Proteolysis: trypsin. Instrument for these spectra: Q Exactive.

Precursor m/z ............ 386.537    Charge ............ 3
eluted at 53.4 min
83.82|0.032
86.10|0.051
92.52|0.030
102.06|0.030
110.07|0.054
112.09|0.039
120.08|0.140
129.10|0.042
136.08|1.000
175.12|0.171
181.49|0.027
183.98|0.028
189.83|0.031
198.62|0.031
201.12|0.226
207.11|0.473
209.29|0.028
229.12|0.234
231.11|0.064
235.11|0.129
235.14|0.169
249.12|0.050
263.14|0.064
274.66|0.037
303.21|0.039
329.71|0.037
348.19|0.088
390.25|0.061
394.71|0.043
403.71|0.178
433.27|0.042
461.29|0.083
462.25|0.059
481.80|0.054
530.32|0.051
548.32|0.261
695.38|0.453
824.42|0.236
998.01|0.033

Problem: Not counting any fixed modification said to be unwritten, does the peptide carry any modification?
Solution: No modifications to list.

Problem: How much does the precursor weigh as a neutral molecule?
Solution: Take the m/z, subtract 1.00728, multiply what remains by 3, and you get 1156.589 Da.

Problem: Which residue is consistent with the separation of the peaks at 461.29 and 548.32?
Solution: The difference is 87.03, which corresponds to serine (S), residue mass 87.03.

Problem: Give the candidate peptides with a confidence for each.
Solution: AYVEFSASKR, 0.99

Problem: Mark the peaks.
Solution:
102.06 E immonium
112.09 R-NH3 immonium
120.08 F immonium
136.08 Y immonium
175.12 y1
201.12 int. VE-CO
207.11 a2
229.12 int. VE
235.11 b2
235.14 int. YV-CO
263.14 int. YV
274.66 y5 2+
303.21 y2
348.19 y6 2+
390.25 y3
403.71 y7-H2O 2+
461.29 y4
462.25 y8 2+
548.32 y5
695.38 y6
824.42 y7

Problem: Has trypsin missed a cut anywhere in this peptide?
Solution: 1, C-terminal to K9.

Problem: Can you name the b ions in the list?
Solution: b2.

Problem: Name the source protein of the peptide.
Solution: Uncharacterized protein (ECC02_008616, A0A7J6XVE9, Trypanosoma cruzi), residues 139 to 148 (other genes whose proteins hold it: 3).

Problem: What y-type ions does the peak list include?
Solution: y1, y2, y3, y4, y5, y6, y7 and y8.